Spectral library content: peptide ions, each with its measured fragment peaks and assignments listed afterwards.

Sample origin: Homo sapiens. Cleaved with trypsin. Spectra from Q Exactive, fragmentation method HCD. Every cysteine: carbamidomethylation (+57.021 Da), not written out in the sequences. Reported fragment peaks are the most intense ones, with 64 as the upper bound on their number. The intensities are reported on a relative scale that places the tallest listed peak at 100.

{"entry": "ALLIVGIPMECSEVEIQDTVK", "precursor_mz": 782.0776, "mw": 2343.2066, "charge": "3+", "peakList": [[1206.696, 13], [1093.647, 5], [1092.662, 6], [1060.558, 4, "y9"], [993.588, 100], [976.562, 7], [974.530, 5], [931.508, 11, "y8"], [896.532, 9], [832.441, 15, "y7"], [799.481, 8], [734.252, 5, "PMECSE internal"], [722.424, 4], [703.400, 13, "y6"], [639.375, 5], [625.369, 5], [590.314, 10, "y5"], [573.286, 4, "y5-NH3"], [567.385, 9, "b6"], [522.365, 4], [518.173, 5, "PMEC internal"], [513.351, 6], [468.315, 6], [462.257, 8, "y4"], [455.256, 7], [454.302, 8], [448.770, 7], [442.276, 4], [438.233, 10], [411.296, 4, "b4"], [410.238, 9], [409.279, 6], [358.142, 14, "PME internal"], [355.233, 9], [347.229, 6, "y3"], [342.177, 12], [341.218, 9], [327.130, 5], [325.150, 6], [311.172, 5], [298.212, 28, "b3"], [296.197, 10], [284.196, 4], [272.171, 5], [271.140, 7], [270.181, 6, "IVG internal"], [253.191, 7], [244.093, 4], [243.110, 5], [242.150, 24], [229.100, 12], [228.134, 12], [227.176, 6], [217.082, 4], [214.118, 6], [201.123, 5], [201.105, 15], [199.180, 11], [197.128, 11], [186.124, 4], [185.128, 21, "b2"], [183.149, 4], [183.113, 6], [175.119, 8]]}
Assignment confidence: 99%

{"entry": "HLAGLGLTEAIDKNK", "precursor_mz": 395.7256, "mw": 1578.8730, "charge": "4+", "peakList": [[938.521, 12], [870.402, 12], [818.436, 13], [688.408, 14], [680.399, 21], [678.415, 15], [607.378, 15], [571.283, 12], [549.314, 20, "b6"], [547.303, 26], [524.247, 40], [504.283, 11, "y4"], [494.300, 17], [453.209, 20], [387.271, 38], [386.126, 11], [381.214, 28], [379.209, 43, "b4"], [348.192, 15], [326.169, 13], [324.132, 14], [306.117, 13], [304.177, 18, "b3-H2O"], [302.134, 13, "TEA internal"], [288.202, 37], [276.135, 11], [271.174, 12], [261.158, 16, "y2"], [255.145, 14], [253.093, 19], [251.150, 32, "b2"], [246.181, 18], [244.129, 18, "y2-NH3"], [239.088, 35], [237.110, 14], [232.112, 22], [231.096, 22], [226.118, 20], [225.006, 17], [223.155, 38, "a2"], [218.149, 28], [213.087, 14], [209.078, 13], [203.102, 29], [201.123, 21], [199.181, 10], [197.012, 12], [185.165, 11], [185.128, 27], [181.083, 30], [178.134, 11], [175.118, 54], [173.128, 29], [170.060, 15], [157.133, 50], [147.113, 64, "y1"], [143.118, 37], [136.075, 37], [133.043, 18], [130.086, 33, "y1-NH3"], [129.102, 100, "y1-H2O"], [120.081, 87], [119.049, 11], [110.072, 84, "H immonium"]]}
Assignment confidence: 99%